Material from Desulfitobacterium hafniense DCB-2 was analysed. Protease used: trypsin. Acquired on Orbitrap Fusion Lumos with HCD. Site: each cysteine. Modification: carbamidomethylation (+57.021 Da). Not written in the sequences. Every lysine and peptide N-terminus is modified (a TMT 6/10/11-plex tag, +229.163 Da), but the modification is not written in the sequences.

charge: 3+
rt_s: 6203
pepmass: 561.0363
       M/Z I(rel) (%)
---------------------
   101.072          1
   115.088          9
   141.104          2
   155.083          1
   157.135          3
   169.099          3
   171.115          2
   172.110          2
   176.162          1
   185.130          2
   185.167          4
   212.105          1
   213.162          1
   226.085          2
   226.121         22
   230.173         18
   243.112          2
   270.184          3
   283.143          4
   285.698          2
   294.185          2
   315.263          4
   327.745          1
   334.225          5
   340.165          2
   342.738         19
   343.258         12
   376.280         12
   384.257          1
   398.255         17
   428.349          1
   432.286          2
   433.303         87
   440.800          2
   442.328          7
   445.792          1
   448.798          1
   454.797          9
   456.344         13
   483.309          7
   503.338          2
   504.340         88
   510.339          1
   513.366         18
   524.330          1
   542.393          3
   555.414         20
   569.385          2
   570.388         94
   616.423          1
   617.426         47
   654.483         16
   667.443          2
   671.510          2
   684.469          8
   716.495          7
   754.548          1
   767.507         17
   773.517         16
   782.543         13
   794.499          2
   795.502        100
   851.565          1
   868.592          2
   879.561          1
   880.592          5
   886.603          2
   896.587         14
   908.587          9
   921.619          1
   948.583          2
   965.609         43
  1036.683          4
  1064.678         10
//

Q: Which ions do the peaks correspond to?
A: 101.072 [Imm-Q]; 155.083 [GP internal]; 157.135 [IA-CO internal]; 171.115 [LG internal]; 185.130 [IA internal]; 185.167 [VI-CO internal]; 212.105 [GGP internal]; 213.162 [VI internal]; 226.121 [PQ internal]; 230.173 [whole tag]; 270.184 [IGV internal]; 283.143 [GPQ internal]; 315.263 [a1]; 340.165 [GGPQ internal]; 343.258 [b1]; 376.280 [y1]; 428.349 [a2]; 433.303 [y2]; 456.344 [b2]; 504.340 [y3]; 513.366 [b3]; 542.393 [a4]; 570.388 [b4]; 617.426 [y4]; 667.443 [b5]; 716.495 [y5]; 767.507 [a6]; 773.517 [y6]; 795.502 [b6]; 880.592 [a7]; 886.603 [y7]; 908.587 [b7]; 948.583 [b8-NH3]; 965.609 [b8]; 1036.683 [a9]; 1064.678 [b9]

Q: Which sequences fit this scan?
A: LLGGPQIGVIAGK
Est. probability: 99%